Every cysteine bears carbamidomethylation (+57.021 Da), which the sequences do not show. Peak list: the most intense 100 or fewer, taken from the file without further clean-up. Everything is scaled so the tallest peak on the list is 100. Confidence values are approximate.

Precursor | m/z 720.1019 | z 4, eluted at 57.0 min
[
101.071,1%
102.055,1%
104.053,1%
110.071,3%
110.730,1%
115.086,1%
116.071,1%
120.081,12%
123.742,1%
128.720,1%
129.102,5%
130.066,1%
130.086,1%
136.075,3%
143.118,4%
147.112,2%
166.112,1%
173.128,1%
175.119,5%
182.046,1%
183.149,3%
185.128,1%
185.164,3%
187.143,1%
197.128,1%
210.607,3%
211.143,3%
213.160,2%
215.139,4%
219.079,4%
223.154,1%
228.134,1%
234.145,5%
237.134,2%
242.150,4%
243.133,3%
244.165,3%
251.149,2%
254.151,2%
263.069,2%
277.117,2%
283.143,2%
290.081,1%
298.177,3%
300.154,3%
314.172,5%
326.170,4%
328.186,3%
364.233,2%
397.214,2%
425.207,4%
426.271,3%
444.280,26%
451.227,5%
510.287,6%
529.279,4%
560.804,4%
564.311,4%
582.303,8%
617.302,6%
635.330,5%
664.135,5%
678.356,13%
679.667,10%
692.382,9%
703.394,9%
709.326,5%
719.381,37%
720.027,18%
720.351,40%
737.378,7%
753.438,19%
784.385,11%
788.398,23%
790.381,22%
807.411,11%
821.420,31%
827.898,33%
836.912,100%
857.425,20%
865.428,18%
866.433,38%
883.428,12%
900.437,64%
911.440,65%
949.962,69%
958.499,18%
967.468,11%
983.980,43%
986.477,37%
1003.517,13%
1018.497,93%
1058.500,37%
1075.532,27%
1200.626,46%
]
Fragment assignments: 102.055 (Imm-E); 120.081 (Imm-F); 175.119 (y1); 237.134 (b2-NH3); 451.227 (y3); 564.311 (y4); 635.330 (b5); 678.356 (y5); 788.398 (y13 2+); 790.381 (y6-NH3); 807.411 (y6); 827.898 (y14-H2O 2+); 836.912 (y14 2+); 911.440 (b7); 983.980 (y16 2+); 986.477 (b16 2+); 1058.500 (b8)
Interpretation: RPFFSFEFFPPRTEEGVENLFER [99%]
Modifications: none; Molecular formula: C136H189N33O37; Calculated mass: 2876.3922 Da; Matched intensity: 35%; Backbone bonds with an ion: 11 of 22; From protein: MTHFR SAM-binding regulatory domain-containing protein (PPAR00522_LOCUS14581, A0A7S0YJX9); Position in protein: 15-37

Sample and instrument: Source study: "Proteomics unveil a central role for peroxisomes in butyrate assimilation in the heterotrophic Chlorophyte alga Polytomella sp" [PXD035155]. Sample from Polytomella sp. SAG 198.80. Sample details: strain: SAG 198.80; material: cells; medium: HBP medium with butyrate (1 gC/L); time: exponential growth phase. Digestion enzyme: trypsin. MS/MS acquired on Q Exactive HF.